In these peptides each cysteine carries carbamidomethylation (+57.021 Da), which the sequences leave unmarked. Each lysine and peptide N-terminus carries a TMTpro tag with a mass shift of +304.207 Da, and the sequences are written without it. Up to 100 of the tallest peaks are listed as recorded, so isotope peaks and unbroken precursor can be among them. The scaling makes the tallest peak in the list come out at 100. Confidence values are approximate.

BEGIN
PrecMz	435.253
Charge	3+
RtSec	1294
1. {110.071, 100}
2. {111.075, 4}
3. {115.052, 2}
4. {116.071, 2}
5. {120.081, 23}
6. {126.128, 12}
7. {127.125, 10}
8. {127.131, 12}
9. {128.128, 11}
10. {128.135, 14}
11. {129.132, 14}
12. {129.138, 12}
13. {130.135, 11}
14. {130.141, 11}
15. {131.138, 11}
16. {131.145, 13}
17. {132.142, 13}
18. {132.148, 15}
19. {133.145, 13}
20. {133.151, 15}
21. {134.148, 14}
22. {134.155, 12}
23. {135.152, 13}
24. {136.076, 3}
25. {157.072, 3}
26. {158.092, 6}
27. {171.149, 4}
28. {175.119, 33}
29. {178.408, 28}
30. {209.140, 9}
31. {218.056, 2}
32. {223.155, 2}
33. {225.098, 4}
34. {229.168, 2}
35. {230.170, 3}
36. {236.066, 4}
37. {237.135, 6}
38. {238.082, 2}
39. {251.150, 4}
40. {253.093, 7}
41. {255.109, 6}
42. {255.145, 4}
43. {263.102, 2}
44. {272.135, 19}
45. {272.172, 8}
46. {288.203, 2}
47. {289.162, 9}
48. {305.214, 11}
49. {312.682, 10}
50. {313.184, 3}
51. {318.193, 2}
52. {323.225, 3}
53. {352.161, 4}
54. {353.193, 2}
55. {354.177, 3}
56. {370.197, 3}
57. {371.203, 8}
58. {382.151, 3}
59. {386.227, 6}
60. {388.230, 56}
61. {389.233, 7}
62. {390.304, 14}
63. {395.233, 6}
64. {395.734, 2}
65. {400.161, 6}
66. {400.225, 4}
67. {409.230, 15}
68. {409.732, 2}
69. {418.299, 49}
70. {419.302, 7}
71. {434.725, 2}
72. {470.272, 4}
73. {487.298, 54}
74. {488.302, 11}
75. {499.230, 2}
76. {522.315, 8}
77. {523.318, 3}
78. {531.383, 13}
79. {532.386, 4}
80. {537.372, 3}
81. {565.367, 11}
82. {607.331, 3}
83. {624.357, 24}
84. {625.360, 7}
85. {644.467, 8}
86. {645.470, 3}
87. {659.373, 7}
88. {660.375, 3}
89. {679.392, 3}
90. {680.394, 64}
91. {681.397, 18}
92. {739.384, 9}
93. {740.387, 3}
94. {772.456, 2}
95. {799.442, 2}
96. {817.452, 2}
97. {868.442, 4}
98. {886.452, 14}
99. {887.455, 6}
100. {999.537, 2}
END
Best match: LFDHVVNR
Confidence: 99%
Modified residues: only the fixed ones | Chemical formula: C53[13C]7H95N15[15N]2O15 | Calculated mass: 1302.7369 Da | Explained intensity: 84% | Measured neutral mass: 1302.737 Da | Order not fixed by the main ion series: none
Matched peaks: 175.12 (y1), 289.16 (y2), 388.23 (y3), 487.30 (y4), 624.36 (y5), 312.68 (y5^2+), 739.38 (y6), 370.20 (y6^2+), 886.45 (y7), 418.30 (b1), 565.37 (b2), 680.39 (b3), 817.45 (b4), 409.23 (b4^2+), 158.09 (y1-NH3), 272.14 (y2-NH3), 371.20 (y3-NH3), 470.27 (y4-NH3), 607.33 (y5-NH3), 868.44 (y7-H2O), 799.44 (b4-H2O), 400.23 (b4-H2O^2+), 390.30 (a1), 537.37 (a2), 209.14 (internal-HV-CO), 225.10 (internal-DH-CO), 237.14 (internal-HV), 253.09 (internal-DH), 263.10 (internal-FD), 313.18 (internal-VVN), 352.16 (internal-DHV), 400.16 (internal-FDH), 499.23 (internal-FDHV), 110.07 (immonium H), 120.08 (immonium F), 305.21 (tag ion), 126.13 (tag reporter), 127.13 (tag reporter), 127.13 (tag reporter), 128.13 (tag reporter), 128.14 (tag reporter), 129.13 (tag reporter), 129.14 (tag reporter), 130.14 (tag reporter), 130.14 (tag reporter), 131.14 (tag reporter), 131.15 (tag reporter), 132.14 (tag reporter), 132.15 (tag reporter), 133.15 (tag reporter), 133.15 (tag reporter), 134.15 (tag reporter), 134.16 (tag reporter), 135.15 (tag reporter), 111.08 (immonium H M+1), 389.23 (y3 M+1), 409.73 (b4^2+ M+1), 419.30 (b1 M+1), 488.30 (y4 M+1), 625.36 (y5 M+1), 681.40 (b3 M+1), 740.39 (y6 M+1), 887.46 (y7 M+1)

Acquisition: Sampled organism(s): Homo sapiens. Proteins were proteolysed with trypsin. Acquisition: HCD on Orbitrap Fusion Lumos.